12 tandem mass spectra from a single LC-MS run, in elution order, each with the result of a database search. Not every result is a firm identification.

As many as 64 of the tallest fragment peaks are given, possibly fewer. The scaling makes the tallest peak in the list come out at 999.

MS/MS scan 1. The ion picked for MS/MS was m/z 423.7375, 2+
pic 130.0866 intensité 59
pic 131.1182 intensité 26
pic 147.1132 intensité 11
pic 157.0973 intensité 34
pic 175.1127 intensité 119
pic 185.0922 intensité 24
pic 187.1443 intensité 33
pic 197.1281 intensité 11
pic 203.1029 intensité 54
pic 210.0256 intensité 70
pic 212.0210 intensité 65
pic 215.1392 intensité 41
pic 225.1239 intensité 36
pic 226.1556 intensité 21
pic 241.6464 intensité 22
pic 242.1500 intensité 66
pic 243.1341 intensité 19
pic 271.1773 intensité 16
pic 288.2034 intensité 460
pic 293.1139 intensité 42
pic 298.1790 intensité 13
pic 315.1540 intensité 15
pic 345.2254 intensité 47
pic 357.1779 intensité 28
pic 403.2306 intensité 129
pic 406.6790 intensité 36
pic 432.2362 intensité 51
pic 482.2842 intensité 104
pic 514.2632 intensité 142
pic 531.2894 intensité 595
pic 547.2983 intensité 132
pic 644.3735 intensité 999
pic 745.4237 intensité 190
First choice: TTIQDLR
ID confidence: very strong
Assigned peaks: b2-H2O at 185.09, internal-TI-CO at 187.14, internal-TI-H2O at 197.13, b2 at 203.10, internal-TI at 215.14, internal-IQ at 242.15, y2-NH3 at 271.18, y2 at 288.20, b3-H2O at 298.18, internal-IQD at 357.18, y3 at 403.23, y4-NH3 at 514.26, y4 at 531.29, y5 at 644.37, y6 at 745.42

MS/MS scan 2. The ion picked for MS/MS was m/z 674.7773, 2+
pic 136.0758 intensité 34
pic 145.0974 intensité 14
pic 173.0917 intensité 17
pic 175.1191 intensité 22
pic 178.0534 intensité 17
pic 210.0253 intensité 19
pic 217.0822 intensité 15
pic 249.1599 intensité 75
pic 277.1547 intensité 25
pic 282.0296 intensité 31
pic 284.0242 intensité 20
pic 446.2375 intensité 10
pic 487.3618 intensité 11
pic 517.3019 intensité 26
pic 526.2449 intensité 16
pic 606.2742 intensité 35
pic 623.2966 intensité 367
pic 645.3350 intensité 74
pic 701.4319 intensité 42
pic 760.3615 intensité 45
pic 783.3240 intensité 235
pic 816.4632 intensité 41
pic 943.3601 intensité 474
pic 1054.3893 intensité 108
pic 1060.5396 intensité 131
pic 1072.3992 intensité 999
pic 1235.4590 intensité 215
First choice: LYEC[+57.0215]C[+57.0215]PGYMR
ID confidence: very strong
Assigned peaks: imm Y at 136.08, y1 at 175.12, a2 at 249.16, b2 at 277.15, y4 at 526.24, y5-NH3 at 606.27, y5 at 623.30, y6 at 783.32, y7 at 943.36, y8-H2O at 1054.39, y8 at 1072.40, y9 at 1235.46

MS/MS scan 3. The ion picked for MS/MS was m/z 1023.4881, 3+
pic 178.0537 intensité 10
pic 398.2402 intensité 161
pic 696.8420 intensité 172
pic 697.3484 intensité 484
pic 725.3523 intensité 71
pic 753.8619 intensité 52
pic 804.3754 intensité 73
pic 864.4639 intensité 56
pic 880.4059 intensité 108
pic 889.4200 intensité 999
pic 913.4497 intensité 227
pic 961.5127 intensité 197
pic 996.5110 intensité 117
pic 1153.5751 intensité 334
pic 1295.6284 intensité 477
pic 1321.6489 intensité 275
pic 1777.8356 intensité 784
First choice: GDTGPP[+15.9949]GPQGLQGLP[+15.9949]GTGGPP[+15.9949]GENGKP[+15.9949]GEPGPK
ID confidence: very weak
Assigned peaks: y4 at 398.24, y14^2+ at 696.84, y7 at 697.35, y15^2+ at 725.35, y16^2+ at 753.86, y9-H2O at 864.46, y19^2+ at 889.42, y10 at 996.51, y13 at 1295.63, y19 at 1777.84

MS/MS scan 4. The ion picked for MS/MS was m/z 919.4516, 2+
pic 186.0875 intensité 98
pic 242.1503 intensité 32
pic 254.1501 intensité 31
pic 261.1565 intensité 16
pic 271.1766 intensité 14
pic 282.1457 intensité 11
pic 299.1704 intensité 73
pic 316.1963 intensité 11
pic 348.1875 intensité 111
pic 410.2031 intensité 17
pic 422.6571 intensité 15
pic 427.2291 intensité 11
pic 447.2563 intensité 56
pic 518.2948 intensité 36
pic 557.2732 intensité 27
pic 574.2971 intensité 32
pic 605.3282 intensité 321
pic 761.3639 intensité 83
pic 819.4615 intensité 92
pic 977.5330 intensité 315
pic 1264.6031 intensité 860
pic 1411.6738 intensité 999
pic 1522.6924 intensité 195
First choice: ANIQFGDN[+0.9840]GTTISAVSNK
ID confidence: strong
Assigned peaks: b2 at 186.09, internal-IQ at 242.15, y2 at 261.16, a3 at 271.18, b3-NH3 at 282.15, b3 at 299.17, y3 at 348.19, b4-NH3 at 410.20, b4 at 427.23, y4 at 447.26, y5 at 518.29, b5-NH3 at 557.27, b5 at 574.30, y6 at 605.33, y15-H2O^2+ at 761.36, y8 at 819.46, y10 at 977.53, y13 at 1264.60, y14 at 1411.67, y15-NH3 at 1522.69

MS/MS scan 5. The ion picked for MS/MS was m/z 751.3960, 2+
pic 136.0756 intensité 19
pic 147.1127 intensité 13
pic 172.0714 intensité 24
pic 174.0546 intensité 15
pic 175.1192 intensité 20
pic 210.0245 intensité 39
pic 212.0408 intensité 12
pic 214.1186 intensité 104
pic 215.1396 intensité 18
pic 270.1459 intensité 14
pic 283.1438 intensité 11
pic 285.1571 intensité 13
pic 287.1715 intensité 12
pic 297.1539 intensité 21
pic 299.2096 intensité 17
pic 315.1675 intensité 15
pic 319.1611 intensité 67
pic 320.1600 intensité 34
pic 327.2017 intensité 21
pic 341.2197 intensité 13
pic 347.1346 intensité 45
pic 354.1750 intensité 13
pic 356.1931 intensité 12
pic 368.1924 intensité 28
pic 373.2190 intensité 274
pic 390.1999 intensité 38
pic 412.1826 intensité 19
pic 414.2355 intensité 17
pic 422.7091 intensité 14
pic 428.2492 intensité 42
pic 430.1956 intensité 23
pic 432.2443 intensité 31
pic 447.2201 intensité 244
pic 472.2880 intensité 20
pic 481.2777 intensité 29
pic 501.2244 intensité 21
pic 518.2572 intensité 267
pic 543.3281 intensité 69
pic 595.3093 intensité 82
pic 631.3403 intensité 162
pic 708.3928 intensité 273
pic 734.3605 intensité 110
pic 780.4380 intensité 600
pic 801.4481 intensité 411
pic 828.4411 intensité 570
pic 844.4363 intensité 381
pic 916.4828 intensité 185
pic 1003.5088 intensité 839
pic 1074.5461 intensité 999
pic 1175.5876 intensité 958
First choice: GGVLTASDGLLAGNEK
ID confidence: very strong
Assigned peaks: y1 at 147.11, internal-GN at 172.07, b3 at 214.12, internal-LT at 215.14, a4 at 299.21, b4 at 327.20, internal-LAGN at 356.19, y3 at 390.20, b5 at 428.25, y4-NH3 at 430.20, y4 at 447.22, b6-H2O at 481.28, y5-NH3 at 501.22, y5 at 518.26, y6 at 631.34, y8 at 801.45, y9 at 916.48, y10 at 1003.51, y11 at 1074.55, y12 at 1175.59

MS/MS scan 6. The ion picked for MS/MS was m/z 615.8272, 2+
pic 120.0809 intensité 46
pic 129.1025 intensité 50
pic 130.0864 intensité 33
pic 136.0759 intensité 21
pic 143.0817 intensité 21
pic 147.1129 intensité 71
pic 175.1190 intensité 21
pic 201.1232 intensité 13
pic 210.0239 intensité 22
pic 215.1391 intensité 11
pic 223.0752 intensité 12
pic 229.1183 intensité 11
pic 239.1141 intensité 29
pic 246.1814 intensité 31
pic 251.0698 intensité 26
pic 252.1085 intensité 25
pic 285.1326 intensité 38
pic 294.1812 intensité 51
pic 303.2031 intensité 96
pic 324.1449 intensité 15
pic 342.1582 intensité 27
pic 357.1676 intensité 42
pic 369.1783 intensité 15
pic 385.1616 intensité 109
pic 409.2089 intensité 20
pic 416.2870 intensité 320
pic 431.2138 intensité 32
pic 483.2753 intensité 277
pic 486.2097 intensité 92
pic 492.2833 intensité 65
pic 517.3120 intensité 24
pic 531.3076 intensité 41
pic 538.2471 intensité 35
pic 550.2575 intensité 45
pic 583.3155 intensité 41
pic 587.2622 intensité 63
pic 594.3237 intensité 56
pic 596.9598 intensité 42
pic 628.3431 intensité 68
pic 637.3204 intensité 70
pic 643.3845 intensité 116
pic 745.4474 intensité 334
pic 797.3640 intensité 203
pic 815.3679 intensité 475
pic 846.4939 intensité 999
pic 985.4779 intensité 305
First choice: [+43.0058]-GFHTTIDIGVK
ID confidence: strong
Assigned peaks: imm F at 120.08, y1-H2O at 129.10, y1-NH3 at 130.09, y1 at 147.11, internal-ID-CO at 201.12, internal-TI at 215.14, internal-ID at 229.12, internal-HT at 239.11, y2 at 246.18, internal-FH at 285.13, y3 at 303.20, a3 at 357.17, b3 at 385.16, y4 at 416.29, internal-TTID at 431.21, y9-H2O^2+ at 483.28, b4 at 486.21, y9^2+ at 492.28, b5 at 587.26, y7 at 745.45, b7-H2O at 797.36, b7 at 815.37, y8 at 846.49, b9 at 985.48

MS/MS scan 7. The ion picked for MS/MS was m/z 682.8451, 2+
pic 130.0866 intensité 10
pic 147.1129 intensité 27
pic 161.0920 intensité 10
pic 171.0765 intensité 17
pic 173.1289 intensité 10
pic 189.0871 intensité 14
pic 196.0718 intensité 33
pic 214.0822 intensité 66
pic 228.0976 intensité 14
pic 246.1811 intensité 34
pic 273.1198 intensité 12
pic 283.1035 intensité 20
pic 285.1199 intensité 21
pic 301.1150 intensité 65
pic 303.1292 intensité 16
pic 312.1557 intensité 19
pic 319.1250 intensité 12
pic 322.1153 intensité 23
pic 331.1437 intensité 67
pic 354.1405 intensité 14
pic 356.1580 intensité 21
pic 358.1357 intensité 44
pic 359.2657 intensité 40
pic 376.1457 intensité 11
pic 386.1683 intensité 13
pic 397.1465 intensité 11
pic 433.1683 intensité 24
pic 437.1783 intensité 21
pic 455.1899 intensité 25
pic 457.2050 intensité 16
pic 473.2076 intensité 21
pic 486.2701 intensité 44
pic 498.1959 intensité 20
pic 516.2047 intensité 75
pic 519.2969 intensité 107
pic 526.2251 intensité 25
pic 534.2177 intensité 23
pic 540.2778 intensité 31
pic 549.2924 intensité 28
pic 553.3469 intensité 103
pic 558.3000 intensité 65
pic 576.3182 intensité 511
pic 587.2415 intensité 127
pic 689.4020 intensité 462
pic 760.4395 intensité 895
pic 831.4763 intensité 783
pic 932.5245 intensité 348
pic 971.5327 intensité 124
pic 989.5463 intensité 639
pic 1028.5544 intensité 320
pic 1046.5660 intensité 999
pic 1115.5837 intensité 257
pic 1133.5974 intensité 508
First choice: [+43.0058]-STSGGTAALGC[+57.0215]LVK
ID confidence: moderate
Assigned peaks: y1-NH3 at 130.09, y1 at 147.11, internal-TS-CO at 161.09, internal-TS-H2O at 171.08, internal-TS at 189.09, b2-H2O at 214.08, y2 at 246.18, b3-H2O at 301.12, internal-TSGG at 303.13, b3 at 319.13, internal-LGC[+57.0215] at 331.14, b4-H2O at 358.14, y3 at 359.27, b4 at 376.15, b5 at 433.17, y10-H2O^2+ at 486.27, b6-H2O at 516.20, y4 at 519.30, b6 at 534.22, y12-H2O^2+ at 558.30, y5 at 576.32, b7-H2O at 587.24, y6 at 689.40, y7 at 760.44, y8 at 831.48, y9 at 932.52, y10-H2O at 971.53, y10 at 989.55, y11-H2O at 1028.55, y11 at 1046.57, y12-H2O at 1115.58, y12 at 1133.60

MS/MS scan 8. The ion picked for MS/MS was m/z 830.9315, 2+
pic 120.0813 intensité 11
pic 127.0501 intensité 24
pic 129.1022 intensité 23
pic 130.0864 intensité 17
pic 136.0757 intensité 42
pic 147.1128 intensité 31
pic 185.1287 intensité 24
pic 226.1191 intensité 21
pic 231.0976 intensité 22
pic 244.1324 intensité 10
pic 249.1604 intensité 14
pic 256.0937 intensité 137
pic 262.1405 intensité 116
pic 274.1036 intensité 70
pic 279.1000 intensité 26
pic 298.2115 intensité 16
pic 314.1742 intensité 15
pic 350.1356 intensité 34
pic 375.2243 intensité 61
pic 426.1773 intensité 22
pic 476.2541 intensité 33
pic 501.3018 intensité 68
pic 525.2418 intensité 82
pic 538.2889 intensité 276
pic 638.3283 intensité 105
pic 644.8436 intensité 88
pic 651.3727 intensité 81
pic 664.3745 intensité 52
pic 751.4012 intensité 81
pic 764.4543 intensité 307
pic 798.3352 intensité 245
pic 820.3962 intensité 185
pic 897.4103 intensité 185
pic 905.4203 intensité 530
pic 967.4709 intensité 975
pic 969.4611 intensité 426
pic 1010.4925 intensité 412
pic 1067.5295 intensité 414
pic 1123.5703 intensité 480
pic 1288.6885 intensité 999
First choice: [+43.0058]-TEVSSNHVLIYLDK
ID confidence: strong
Assigned peaks: y1-H2O at 129.10, y1-NH3 at 130.09, imm Y at 136.08, y1 at 147.11, y2-H2O at 244.13, b2-H2O at 256.09, y2 at 262.14, b2 at 274.10, y3 at 375.22, y4 at 538.29, y11^2+ at 644.84, y5 at 651.37, y6 at 764.45, b7 at 798.34, b8 at 897.41, b9 at 1010.49, b10 at 1123.57, y11 at 1288.69

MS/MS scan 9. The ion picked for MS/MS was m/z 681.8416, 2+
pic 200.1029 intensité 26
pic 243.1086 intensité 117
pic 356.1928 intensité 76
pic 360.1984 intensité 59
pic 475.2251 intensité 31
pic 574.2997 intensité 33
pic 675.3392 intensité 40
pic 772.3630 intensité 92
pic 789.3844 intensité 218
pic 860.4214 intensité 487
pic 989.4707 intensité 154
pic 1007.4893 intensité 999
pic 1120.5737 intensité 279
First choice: [+43.0058]-AQIFANTVDNAR
ID confidence: strong
Assigned peaks: b2 at 243.11, b3 at 356.19, y3 at 360.20, y4 at 475.23, b5 at 574.30, y6 at 675.34, b7-NH3 at 772.36, b7 at 789.38, y8 at 860.42, y9-H2O at 989.47, y9 at 1007.49, y10 at 1120.57

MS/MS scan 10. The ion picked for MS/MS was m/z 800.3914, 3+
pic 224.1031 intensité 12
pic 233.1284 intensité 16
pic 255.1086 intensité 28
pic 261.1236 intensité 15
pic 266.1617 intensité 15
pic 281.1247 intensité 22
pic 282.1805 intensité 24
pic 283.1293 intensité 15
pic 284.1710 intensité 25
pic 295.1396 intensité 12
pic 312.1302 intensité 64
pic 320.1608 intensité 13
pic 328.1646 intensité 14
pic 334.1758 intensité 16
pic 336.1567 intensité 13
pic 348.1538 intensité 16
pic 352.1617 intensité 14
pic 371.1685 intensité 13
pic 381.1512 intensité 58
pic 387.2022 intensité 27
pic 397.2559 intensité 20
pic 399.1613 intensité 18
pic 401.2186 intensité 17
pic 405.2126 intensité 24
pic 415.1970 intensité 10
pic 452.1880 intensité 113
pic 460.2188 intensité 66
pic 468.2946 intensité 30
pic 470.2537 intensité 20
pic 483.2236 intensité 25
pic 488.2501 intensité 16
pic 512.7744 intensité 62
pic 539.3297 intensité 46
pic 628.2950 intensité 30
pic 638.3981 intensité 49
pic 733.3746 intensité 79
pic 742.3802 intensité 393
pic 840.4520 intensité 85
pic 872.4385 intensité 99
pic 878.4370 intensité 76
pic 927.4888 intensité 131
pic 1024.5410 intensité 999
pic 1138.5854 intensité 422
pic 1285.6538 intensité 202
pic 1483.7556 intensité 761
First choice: [+43.0058]-GGPGSAVSPYPTFNPSSDVAALHK
ID confidence: strong
Assigned peaks: internal-PY-CO at 233.13, b3 at 255.11, internal-PY at 261.12, y2-H2O at 266.16, y2 at 284.17, b4 at 312.13, internal-SPY at 348.15, a5 at 371.17, b5-H2O at 381.15, y3 at 397.26, b5 at 399.16, b6-H2O at 452.19, internal-PTFN at 460.22, y4 at 468.29, y10^2+ at 512.77, y5 at 539.33, y6 at 638.40, y14-H2O^2+ at 733.37, y14^2+ at 742.38, y8 at 840.45, y16^2+ at 872.44, y9 at 927.49, y10 at 1024.54, y11 at 1138.59, y12 at 1285.65, y14 at 1483.76

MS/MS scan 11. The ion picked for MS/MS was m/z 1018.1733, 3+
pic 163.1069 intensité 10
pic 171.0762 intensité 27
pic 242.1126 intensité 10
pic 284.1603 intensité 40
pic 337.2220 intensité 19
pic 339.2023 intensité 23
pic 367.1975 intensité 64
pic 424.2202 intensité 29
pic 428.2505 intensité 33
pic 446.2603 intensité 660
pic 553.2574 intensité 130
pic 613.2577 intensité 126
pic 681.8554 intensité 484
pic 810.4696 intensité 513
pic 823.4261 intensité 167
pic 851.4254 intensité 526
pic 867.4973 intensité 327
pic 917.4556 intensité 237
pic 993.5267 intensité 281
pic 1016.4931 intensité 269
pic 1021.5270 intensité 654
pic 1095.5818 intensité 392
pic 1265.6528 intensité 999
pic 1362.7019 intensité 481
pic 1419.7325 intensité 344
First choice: GIP[+15.9949]GPVGEQGLP[+15.9949]GAAGQDGPP[+15.9949]GPMGPP[+15.9949]GLP[+15.9949]GLK
ID confidence: very weak
Assigned peaks: internal-P[+15.9949]G at 171.08, internal-P[+15.9949]GA at 242.11, b3 at 284.16, internal-P[+15.9949]GPV at 367.20, internal-P[+15.9949]GPVG at 424.22, internal-P[+15.9949]GPVGE at 553.26, y14^2+ at 681.86, y8 at 810.47, a9 at 823.43, b9 at 851.43, y9 at 867.50, y22^2+ at 1016.49, b11 at 1021.53, y11 at 1095.58, y13 at 1265.65, y14 at 1362.70, y15 at 1419.73

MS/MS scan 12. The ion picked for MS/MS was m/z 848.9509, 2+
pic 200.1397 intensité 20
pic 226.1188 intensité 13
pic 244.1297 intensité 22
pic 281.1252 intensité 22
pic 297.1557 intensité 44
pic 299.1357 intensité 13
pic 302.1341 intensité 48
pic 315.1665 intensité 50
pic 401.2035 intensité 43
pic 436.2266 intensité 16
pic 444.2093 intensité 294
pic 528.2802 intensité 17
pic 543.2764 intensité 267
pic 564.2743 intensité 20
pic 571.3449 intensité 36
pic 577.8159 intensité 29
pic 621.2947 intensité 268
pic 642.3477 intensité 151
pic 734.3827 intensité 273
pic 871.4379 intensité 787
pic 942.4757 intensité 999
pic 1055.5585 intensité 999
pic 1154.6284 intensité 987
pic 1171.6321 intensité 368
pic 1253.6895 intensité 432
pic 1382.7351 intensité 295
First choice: [+43.0058]-VTAEVVLAHLGGGSTSR
ID confidence: strong
Assigned peaks: b2-H2O at 226.12, b2 at 244.13, b3-H2O at 297.16, internal-TAE at 302.13, b3 at 315.17, internal-TAEV at 401.20, y9^2+ at 436.23, b4 at 444.21, y11^2+ at 528.28, b5 at 543.28, y6 at 564.27, y12^2+ at 577.82, y7 at 621.29, b6 at 642.35, y8 at 734.38, y9 at 871.44, y10 at 942.48, y11 at 1055.56, y12 at 1154.63, y13 at 1253.69, y14 at 1382.74

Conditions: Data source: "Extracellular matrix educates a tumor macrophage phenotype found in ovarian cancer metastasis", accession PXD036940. The material is from Homo sapiens. The sample: clinical group: ovarian cancer metastasis; extract: ECM enrichment, urea solubilization, trypsin digest. Proteins were subjected to digestion with trypsin. MS used: Q Exactive.